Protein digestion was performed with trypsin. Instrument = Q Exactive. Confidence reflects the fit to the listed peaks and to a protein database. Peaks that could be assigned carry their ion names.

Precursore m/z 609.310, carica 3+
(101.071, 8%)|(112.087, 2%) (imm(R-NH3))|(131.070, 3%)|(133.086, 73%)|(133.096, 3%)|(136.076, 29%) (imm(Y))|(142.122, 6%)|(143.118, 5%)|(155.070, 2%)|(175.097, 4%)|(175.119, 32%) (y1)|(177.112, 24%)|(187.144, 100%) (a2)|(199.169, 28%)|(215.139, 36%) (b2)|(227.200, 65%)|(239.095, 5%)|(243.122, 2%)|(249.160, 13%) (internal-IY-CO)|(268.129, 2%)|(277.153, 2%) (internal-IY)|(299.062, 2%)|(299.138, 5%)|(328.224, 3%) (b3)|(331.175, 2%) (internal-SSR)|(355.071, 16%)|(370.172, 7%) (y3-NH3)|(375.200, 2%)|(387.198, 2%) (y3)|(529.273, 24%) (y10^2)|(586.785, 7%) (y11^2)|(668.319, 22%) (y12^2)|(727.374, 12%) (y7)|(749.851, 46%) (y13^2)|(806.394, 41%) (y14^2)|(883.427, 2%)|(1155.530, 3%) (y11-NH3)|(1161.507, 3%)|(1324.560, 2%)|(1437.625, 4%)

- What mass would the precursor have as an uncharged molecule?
  Subtract 1.00728 from the m/z and multiply the result by 3: 1824.908 Da.

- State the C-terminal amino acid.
  Residue: arginine (R).

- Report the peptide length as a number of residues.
  16 residues.

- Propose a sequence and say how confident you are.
  TIIYYDSSRPSGVPDR [99%]